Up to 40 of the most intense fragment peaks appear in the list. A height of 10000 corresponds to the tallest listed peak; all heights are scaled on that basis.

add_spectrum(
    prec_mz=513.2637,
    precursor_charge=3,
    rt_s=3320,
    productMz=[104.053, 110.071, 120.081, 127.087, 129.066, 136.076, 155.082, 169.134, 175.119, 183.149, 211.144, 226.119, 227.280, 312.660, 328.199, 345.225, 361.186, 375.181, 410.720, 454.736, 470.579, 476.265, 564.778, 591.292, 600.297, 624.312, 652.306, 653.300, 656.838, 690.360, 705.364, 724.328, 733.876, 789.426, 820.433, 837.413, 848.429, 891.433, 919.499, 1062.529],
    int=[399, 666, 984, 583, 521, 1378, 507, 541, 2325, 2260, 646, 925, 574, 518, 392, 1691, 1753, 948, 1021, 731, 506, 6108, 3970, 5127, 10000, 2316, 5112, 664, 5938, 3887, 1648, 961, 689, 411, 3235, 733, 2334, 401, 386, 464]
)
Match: unknown
Observed mass: 1536.769 Da

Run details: Cleavage enzyme: trypsin. Acquired with HCD fragmentation.